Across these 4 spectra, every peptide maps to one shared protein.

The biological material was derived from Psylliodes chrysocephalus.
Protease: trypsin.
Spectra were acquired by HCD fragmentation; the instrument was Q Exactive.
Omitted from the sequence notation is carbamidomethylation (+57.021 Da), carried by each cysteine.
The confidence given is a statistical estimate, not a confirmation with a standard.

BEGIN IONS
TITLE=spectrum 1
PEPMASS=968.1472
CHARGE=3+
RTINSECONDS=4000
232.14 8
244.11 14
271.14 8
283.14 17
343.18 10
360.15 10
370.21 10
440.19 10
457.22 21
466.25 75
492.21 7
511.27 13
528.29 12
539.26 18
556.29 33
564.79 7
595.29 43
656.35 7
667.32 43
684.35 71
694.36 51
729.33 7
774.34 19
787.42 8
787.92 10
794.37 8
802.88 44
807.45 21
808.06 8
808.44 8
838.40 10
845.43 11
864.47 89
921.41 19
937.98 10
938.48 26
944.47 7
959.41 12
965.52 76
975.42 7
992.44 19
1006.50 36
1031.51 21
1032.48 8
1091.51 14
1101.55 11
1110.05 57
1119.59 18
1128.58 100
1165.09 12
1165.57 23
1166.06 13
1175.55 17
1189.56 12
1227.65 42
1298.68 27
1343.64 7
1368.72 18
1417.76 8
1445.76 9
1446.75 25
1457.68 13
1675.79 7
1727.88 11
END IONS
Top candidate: WGVNVQPYSGSPANFAVYTGIVEPHGR (0.99)
Peak identities: 232.14 y2; 244.11 b2; 271.14 int. GVN; 283.14 int. PAN; 343.18 b3; 370.21 int. GVNV; 440.19 b4-NH3; 457.22 b4; 466.25 y4; 492.21 int. PYSGS; 528.29 a5; 539.26 b5-NH3; 556.29 b5; 564.79 y10^2; 595.29 y5; 656.35 a6; 667.32 b6-NH3; 684.35 b6; 694.36 y6; 807.45 y7; 864.47 y8; 944.47 b8; 965.52 y9; 1110.05 y21^2; 1128.58 y10; 1165.57 y22-NH3^2; 1175.55 b11; 1227.65 y11; 1298.68 y12; 1343.64 b13; 1445.76 y13; 1457.68 b14; 1675.79 b16; 1727.88 y16

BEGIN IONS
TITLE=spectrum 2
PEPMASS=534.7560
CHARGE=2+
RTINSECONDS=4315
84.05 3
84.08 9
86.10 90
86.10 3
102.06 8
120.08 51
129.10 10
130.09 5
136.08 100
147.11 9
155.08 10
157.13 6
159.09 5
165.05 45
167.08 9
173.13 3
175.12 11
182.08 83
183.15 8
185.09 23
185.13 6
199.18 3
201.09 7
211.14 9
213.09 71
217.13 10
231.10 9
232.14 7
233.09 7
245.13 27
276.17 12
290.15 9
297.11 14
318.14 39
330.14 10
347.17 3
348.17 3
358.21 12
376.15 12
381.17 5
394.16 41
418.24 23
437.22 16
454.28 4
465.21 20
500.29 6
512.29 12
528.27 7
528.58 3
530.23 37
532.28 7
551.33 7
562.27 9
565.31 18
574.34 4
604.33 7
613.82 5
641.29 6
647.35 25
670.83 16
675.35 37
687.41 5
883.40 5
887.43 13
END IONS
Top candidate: FPLPGYPDY (0.99)
Peak identities: 86.10 imm L/I; 120.08 imm F; 136.08 imm Y; 155.08 int. PG; 182.08 y1; 183.15 int. PL-CO; 185.09 int. PD-CO; 211.14 int. PL; 213.09 int. PD; 217.13 a2; 245.13 b2; 297.11 y2; 318.14 int. PGY; 358.21 b3; 376.15 y3-H2O; 394.16 y3; 512.29 b5; 530.23 int. PGYPD; 647.35 a6; 675.35 b6; 887.43 b8

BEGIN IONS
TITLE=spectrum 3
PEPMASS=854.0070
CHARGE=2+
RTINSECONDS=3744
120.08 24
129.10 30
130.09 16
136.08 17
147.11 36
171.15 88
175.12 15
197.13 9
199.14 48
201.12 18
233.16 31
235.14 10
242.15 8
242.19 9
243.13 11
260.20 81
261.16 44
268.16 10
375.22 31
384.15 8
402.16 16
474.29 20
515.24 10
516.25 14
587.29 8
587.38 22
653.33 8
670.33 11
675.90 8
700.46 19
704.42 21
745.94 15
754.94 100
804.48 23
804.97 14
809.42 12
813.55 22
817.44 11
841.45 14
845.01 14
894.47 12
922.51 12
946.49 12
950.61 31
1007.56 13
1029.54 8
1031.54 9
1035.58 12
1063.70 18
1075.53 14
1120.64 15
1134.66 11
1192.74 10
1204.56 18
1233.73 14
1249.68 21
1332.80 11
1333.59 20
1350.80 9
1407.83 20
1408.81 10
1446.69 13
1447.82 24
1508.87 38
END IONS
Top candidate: VVTGGTELHLLLVDLK (0.99)
Peak identities: 129.10 y1-H2O; 130.09 y1-NH3; 147.11 y1; 171.15 a2; 199.14 b2; 201.12 int. VT; 242.19 y2-H2O; 243.13 int. EL; 260.20 y2; 375.22 y3; 474.29 y4; 587.38 y5; 675.90 y12^2; 700.46 y6; 704.42 y13^2; 745.94 y14-H2O^2; 754.94 y14^2; 804.48 y15^2; 813.55 y7; 845.01 precursor-H2O^2; 894.47 b9; 950.61 y8; 1007.56 b10; 1063.70 y9; 1120.64 b11; 1192.74 y10; 1233.73 b12; 1332.80 b13; 1350.80 y12; 1407.83 y13; 1447.82 b14; 1508.87 y14

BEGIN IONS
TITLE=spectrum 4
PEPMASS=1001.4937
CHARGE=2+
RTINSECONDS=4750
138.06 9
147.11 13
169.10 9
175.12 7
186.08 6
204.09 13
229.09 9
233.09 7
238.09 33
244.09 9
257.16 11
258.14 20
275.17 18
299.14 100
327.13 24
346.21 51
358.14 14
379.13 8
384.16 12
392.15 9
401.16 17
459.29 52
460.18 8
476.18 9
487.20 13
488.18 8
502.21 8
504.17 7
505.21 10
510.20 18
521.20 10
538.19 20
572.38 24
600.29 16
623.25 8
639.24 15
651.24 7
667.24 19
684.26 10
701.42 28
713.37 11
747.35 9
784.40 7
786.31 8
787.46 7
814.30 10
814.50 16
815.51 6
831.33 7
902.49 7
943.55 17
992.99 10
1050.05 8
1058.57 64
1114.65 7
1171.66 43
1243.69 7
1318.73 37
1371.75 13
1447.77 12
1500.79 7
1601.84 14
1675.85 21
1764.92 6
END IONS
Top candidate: YYGGNEFIDEIEILAQK (0.99)
Peak identities: 147.11 y1; 229.09 int. GGN; 244.09 int. NE; 257.16 y2-H2O; 258.14 y2-NH3; 275.17 y2; 299.14 a2; 327.13 b2; 346.21 y3; 358.14 int. GGNE; 384.16 b3; 392.15 int. YGGN; 459.29 y4; 487.20 int. DEIE; 538.19 b5-NH3; 572.38 y5; 667.24 b6-NH3; 684.26 b6; 701.42 y6; 814.30 b7-NH3; 814.50 y7; 831.33 b7; 943.55 y8; 1058.57 y9; 1171.66 y10; 1318.73 y11; 1447.77 y12; 1675.85 y15

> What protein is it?
Serine hydroxymethyltransferase (PSYICH_LOCUS1901, A0A9P0CFD9).

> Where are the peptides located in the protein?
YYGGNEFIDEIEILAQK (102-118), WGVNVQPYSGSPANFAVYTGIVEPHGR (131-157), VVTGGTELHLLLVDLK (368-383), FPLPGYPDY (493-501).

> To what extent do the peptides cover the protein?
69 of its 501 residues (14%).